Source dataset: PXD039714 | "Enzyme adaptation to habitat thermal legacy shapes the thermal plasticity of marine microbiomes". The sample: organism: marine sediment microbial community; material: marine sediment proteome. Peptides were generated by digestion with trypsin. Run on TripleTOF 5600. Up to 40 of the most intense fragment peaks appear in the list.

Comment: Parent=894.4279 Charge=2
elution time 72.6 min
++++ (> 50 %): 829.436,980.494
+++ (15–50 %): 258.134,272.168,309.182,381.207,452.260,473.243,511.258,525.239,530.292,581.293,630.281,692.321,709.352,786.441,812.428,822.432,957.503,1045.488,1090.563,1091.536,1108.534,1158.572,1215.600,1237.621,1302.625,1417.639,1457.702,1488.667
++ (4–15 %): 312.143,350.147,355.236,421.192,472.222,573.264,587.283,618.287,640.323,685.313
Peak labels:
* 272.17 = y2 +PR
* 473.24 = y4 +SN
* 1045.49 = y9
* 1158.57 = y10 +L
* 1215.60 = y11 +G
* 1302.63 = y12 +S
* 1417.64 = y13 +D
* 1488.67 = y14 +A
* 630.28 = b7
Peptide call: DAIADSGLSEEQVSNPR [uncertain]; DAIADSGLTDEQVSNPR [uncertain]
More than one peptide fits the precursor and some of the fragments.
Observed mass: 1786.841 Da